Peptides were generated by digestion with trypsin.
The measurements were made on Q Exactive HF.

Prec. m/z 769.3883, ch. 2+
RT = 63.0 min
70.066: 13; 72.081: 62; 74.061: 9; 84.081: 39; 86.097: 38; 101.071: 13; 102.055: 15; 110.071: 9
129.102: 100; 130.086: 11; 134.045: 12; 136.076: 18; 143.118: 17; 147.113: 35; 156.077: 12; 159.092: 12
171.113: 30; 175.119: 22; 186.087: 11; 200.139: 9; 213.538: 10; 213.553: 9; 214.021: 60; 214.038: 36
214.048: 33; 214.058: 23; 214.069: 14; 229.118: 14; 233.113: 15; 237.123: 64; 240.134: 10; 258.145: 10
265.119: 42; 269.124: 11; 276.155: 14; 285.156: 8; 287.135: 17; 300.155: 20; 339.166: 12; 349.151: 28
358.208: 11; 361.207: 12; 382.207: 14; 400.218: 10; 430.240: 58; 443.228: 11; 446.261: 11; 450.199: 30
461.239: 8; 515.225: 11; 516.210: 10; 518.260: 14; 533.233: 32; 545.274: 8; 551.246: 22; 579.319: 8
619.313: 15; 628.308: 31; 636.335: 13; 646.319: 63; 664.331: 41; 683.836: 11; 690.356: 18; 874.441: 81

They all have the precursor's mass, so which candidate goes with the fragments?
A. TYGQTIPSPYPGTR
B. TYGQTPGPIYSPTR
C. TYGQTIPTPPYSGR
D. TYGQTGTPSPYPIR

Option A, TYGQTIPSPYPGTR.

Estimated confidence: firm, 99%
Assigned peaks: 175.119 = y1, 430.240 = y4, 690.356 = y6, 874.441 = y8, 265.119 = b2, 450.199 = b4, 551.246 = b5, 664.331 = b6, 533.233 = b5-18, 646.319 = b6-18, 74.061 = a1, 237.123 = a2, 636.335 = a6, 269.124 = internal GQT-18, 287.135 = internal GQT, 349.151 = internal YGQ, 400.218 = internal GQTI, 70.066 = immonium P, 86.097 = immonium L/I, 101.071 = immonium Q, 136.076 = immonium Y